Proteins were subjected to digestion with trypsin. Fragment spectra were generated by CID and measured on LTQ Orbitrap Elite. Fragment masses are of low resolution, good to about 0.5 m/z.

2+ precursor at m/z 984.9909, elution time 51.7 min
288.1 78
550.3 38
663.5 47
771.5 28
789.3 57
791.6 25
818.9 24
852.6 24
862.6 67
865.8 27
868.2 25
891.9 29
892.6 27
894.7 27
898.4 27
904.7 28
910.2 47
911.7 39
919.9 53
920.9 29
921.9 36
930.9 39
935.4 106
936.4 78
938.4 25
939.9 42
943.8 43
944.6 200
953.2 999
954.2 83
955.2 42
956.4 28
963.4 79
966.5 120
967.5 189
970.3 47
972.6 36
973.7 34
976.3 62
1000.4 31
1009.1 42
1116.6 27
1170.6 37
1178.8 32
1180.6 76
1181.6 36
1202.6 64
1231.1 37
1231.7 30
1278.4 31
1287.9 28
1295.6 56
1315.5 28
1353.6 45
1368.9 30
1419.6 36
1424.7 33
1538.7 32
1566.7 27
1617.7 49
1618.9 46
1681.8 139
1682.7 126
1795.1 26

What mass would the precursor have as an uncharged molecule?
1967.967 Da, calculated as (m/z − 1.00728) × 2.

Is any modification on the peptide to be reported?
Yes. Mods: oxidation on M8.

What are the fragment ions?
y2 +LR at 288.1, y4 +FD at 550.3, y5 +L at 663.5, y6 +K at 791.6, y9 +M(ox)NQ at 1180.6, y10 +D at 1295.6, y11 +E at 1424.7, b7 at 789.3, b8 +M(ox) at 936.4, b12 at 1419.6, b13 +F at 1566.7, b14 +D at 1681.8, a13 at 1538.7, y9 iso1 at 1181.6, b14 iso1 at 1682.7

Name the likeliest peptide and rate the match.
- SSKELEDM(ox)NQKLFDLR (prob. 99%)

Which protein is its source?
Troponin I, fast skeletal muscle (Tnni2, P13412), residues 89 to 104.